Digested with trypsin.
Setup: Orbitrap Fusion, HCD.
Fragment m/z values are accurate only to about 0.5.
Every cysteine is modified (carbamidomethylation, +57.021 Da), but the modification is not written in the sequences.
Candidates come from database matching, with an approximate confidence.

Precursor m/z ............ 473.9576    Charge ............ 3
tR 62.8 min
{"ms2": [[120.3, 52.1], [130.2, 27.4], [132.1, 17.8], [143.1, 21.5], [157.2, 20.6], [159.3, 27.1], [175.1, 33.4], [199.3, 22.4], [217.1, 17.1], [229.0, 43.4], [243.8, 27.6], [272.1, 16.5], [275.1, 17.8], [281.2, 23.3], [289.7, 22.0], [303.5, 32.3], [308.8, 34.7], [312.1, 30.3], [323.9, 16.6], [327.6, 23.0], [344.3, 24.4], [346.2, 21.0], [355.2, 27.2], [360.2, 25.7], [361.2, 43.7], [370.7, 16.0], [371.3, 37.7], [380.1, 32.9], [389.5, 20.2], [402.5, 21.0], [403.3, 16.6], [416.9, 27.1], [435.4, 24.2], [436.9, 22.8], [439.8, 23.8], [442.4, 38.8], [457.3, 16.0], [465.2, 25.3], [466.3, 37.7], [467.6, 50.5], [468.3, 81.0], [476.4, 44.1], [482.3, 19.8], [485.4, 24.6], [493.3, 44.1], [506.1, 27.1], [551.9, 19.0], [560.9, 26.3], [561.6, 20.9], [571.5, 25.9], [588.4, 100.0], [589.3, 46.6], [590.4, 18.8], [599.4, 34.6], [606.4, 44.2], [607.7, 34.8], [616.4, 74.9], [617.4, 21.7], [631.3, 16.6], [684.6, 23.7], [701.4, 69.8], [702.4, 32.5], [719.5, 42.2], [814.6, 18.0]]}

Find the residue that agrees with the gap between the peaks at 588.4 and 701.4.
The spacing of 113.0 matches leucine or isoleucine (L/I), whose residue mass is 113.1.

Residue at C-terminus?
Arginine (R)

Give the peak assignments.
y1: 175.1
y2: 361.2
y4: 588.4
y5: 701.4
y6: 814.6
b4: 493.3
b5: 606.4
b6: 719.5
b6++: 360.2
b7++: 416.9
y1-H2O: 157.2
y3-NH3: 457.3
precursor-H2O+++: 468.3
y4 isotope: 589.3
y5 isotope: 702.4

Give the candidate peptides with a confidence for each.
KNHLLLLNLWR 99%

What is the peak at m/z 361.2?
Peak at m/z 361.2, assigned y2: the last 2 residues (WR), charge 1+.

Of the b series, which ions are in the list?
b4, b5, b6 and b7.